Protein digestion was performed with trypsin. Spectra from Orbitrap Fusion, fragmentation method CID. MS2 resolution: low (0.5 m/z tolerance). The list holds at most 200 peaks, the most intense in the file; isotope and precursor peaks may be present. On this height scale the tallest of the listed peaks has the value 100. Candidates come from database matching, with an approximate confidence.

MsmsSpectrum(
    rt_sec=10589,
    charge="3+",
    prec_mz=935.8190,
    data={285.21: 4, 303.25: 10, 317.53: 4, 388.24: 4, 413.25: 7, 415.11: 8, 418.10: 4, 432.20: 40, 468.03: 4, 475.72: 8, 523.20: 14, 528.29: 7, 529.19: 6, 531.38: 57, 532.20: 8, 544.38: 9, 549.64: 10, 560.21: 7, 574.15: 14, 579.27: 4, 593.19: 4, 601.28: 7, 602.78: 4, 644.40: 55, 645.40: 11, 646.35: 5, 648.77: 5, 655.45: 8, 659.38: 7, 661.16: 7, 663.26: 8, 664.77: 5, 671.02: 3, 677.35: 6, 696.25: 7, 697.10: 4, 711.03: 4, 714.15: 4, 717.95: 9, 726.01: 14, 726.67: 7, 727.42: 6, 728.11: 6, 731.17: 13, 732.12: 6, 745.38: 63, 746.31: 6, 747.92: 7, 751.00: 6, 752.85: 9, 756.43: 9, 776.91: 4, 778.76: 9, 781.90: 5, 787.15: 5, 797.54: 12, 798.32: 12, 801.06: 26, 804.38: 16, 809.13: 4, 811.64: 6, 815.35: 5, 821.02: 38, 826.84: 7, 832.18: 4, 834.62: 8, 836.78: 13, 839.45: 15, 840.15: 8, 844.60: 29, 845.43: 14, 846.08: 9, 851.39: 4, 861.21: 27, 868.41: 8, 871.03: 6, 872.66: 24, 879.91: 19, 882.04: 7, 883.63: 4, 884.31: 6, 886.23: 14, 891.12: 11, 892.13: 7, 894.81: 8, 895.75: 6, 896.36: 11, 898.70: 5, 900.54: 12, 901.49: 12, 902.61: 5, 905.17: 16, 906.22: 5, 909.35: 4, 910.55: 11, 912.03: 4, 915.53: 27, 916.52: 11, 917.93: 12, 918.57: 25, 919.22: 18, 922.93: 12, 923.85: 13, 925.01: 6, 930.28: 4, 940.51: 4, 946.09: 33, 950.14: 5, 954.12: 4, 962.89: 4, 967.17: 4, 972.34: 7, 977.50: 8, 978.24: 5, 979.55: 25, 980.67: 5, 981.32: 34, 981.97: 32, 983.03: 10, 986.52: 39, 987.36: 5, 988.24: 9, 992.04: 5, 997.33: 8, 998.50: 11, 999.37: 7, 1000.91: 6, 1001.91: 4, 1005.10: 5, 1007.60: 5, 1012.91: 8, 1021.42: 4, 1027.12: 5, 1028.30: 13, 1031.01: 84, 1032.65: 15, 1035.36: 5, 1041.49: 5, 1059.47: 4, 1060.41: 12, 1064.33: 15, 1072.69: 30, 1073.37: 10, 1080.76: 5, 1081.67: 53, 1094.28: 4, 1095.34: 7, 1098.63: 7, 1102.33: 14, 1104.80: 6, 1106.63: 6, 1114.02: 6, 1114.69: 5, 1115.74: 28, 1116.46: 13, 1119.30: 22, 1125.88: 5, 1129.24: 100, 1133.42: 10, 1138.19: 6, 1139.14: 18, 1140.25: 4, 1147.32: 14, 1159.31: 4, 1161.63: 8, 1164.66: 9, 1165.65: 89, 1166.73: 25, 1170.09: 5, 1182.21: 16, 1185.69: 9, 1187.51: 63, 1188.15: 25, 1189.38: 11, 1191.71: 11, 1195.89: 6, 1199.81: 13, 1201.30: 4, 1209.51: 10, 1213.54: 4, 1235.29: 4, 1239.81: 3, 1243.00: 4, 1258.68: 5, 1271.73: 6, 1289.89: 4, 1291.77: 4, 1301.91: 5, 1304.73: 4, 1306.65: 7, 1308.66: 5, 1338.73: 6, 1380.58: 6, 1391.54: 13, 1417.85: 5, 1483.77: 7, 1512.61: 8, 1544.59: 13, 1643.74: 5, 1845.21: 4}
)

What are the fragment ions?
y(2)-18 = 285.21, y(2) = 303.25, y(3) = 432.20, b(3) or y(4) = 531.38, y(5) or b(4) = 644.40, y(6)-18 = 727.42, y(6) = 745.38, y(6) isotope = 746.31, y(15)^2+ = 821.02, y(7) = 844.60, y(7) isotope = 845.43, b(14)^2+ = 846.08, b(15)-18^2+ = 901.49, b(15)^2+ = 910.55, y(8) = 915.53, y(8) isotope = 916.52, b(16)^2+ = 946.09, b(7) = 977.50, b(17)^2+ = 981.32, y(9) = 986.52, y(9) isotope = 987.36, b(18)^2+ = 1031.01, b(19)-18^2+ or y(20)-18^2+ = 1072.69, y(20)^2+ or b(19)^2+ = 1081.67, y(10)-17 = 1098.63, y(10) = 1115.74, b(20)-18^2+ or y(21)-18^2+ = 1129.24, b(9) = 1165.65, b(9) isotope = 1166.73, b(21)^2+ = 1187.51

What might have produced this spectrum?
[TMT6plex]-TSLLSDMSTPEADLEAAVTLVEQR (confident)

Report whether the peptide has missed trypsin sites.
None were missed.